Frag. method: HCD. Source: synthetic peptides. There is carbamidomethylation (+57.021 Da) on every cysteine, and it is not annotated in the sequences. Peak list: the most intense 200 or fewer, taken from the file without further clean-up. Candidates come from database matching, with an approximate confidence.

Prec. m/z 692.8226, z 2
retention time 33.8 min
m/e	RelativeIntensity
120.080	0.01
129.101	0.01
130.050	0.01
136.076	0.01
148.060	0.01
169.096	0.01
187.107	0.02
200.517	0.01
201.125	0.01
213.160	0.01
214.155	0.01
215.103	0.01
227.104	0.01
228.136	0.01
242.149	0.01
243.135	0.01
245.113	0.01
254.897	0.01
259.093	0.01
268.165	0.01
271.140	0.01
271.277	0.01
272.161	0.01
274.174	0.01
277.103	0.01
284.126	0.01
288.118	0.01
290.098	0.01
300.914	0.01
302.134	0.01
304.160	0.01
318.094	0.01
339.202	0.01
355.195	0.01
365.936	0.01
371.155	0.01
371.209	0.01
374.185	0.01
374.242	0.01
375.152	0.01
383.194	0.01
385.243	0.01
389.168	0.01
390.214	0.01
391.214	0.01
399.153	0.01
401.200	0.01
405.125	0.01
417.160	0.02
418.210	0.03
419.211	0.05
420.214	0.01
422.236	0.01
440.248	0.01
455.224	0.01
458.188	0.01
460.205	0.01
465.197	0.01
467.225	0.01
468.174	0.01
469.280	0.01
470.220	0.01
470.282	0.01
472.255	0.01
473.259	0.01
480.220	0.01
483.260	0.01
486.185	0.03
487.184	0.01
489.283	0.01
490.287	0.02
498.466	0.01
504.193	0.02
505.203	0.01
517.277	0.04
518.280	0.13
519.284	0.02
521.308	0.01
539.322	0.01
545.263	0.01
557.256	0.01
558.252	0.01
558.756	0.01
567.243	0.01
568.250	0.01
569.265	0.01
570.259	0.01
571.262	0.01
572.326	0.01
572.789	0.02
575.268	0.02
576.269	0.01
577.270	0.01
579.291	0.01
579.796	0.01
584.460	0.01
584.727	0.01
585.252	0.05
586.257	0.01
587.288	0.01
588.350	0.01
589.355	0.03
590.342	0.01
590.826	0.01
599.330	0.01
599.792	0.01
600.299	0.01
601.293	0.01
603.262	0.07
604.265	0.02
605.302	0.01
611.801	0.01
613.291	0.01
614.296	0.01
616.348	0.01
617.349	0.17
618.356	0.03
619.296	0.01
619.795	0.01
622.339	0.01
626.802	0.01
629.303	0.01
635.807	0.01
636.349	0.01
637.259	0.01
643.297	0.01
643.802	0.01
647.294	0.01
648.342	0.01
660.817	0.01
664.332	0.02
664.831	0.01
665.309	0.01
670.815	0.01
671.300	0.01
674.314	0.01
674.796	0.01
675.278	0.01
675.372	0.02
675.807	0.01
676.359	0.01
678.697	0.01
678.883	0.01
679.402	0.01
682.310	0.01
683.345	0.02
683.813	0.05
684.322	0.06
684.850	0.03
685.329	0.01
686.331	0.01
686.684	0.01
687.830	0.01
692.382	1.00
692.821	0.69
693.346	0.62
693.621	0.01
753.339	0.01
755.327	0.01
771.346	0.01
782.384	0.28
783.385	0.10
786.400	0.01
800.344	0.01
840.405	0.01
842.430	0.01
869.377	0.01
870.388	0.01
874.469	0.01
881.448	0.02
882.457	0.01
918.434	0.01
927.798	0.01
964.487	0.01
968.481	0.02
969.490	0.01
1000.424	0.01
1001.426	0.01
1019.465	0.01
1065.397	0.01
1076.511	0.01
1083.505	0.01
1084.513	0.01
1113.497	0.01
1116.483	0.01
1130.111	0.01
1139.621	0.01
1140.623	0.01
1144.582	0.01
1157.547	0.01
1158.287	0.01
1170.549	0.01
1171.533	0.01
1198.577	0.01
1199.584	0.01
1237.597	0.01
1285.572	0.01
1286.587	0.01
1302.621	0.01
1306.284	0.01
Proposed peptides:
* VDSDSVPAFYRE (prob. 0.99)
Elemental formula: C61H89N15O22
Theoretical neutral mass: 1383.6307 Da
Mass error: -0.0 ppm
Explained intensity: 37%
Bonds covered: 10 of 11
Observed mass: 1383.631 Da
Stretches of unproven order: P7-A8
Assignments: [(148.060, "y1+ +E"), (304.160, "y2+ +R"), (467.225, "y3+ +Y"), (614.296, "y4+ +F"), (782.384, "y6+ +PA"), (881.448, "y7+ +V"), (968.481, "y8+ +S"), (1083.505, "y9+ +D"), (1170.549, "y10+ +S"), (1285.572, "y11+ +D"), (643.297, "y11++"), (215.103, "b2+ +VD"), (302.134, "b3+ +S"), (417.160, "b4+ +D"), (504.193, "b5+ +S"), (603.262, "b6+ +V"), (771.346, "b8+ +PA"), (918.434, "b9+ +F"), (1237.597, "b11+ +YR"), (619.296, "b11++"), (130.050, "y1-H2O+"), (284.126, "b3-H2O+"), (399.153, "b4-H2O+"), (486.185, "b5-H2O+"), (585.252, "b6-H2O+"), (682.310, "b7-H2O+"), (753.339, "b8-H2O+"), (187.107, "a2+"), (389.168, "a4+"), (575.268, "a6+"), (683.813, "prec-H2O++"), (684.322, "prec-NH3++"), (692.821, "prec++"), (169.096, "PA internal"), (268.165, "VPA internal"), (290.098, "SDS internal"), (318.094, "DSD internal"), (355.195, "SVPA internal"), (405.125, "DSDS internal"), (120.080, "immonium F"), (136.076, "immonium Y"), (487.184, "b5-H2O+ isotope"), (576.269, "a6+ isotope"), (586.257, "b6-H2O+ isotope"), (604.265, "b6+ isotope"), (619.795, "b11++ isotope"), (643.802, "y11++ isotope"), (783.385, "y6+ isotope"), (882.457, "y7+ isotope"), (969.490, "y8+ isotope"), (1084.513, "y9+ isotope")]